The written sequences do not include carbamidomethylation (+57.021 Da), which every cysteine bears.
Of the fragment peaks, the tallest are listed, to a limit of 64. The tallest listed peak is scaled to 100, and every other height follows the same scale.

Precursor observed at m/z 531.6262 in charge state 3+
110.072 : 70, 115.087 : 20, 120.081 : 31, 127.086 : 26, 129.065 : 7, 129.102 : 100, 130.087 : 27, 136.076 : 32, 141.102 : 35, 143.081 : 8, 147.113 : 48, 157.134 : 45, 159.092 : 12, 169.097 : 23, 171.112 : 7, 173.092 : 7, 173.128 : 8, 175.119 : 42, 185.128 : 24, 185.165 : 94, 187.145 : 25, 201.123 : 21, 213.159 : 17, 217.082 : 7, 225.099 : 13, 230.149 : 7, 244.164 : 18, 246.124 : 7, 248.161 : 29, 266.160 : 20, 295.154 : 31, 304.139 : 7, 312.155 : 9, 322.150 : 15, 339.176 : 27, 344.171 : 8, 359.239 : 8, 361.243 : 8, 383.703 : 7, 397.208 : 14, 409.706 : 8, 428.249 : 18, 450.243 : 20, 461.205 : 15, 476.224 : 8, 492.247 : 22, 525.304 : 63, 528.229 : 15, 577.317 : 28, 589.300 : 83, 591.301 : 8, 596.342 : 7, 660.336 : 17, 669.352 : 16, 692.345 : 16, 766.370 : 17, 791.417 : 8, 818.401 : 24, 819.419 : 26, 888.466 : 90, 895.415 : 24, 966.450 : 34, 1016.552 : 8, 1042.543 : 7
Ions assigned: 147.11 is y1; 248.16 is y2; 361.24 is y3; 577.32 is y5; 692.35 is y6; 791.42 is y7; 888.47 is y8; 213.16 is b2; 1016.55 is b9; 129.10 is y1-H2O; 130.09 is y1-NH3; 230.15 is y2-H2O; 1042.54 is y9-NH3; 185.17 is a2; 304.14 is internal-PSH-H2O; 312.16 is internal-PVD; 322.15 is internal-PSH; 528.23 is internal-PVDSE; 110.07 is H immonium
Match: VLPSHK(+43.01)PVDSEITK - low; else (+43.01)-VLPSHKPVDSEITK - low
These differ only in where the modification sits.
Neutral mass: 1591.857 Da

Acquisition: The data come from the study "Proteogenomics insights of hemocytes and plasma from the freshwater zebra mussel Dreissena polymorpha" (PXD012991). Derived from Dreissena polymorpha. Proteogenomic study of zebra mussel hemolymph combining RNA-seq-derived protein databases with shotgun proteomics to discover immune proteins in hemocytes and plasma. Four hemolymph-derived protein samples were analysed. Digestion of the proteins employed trypsin. Data were collected on Q Exactive.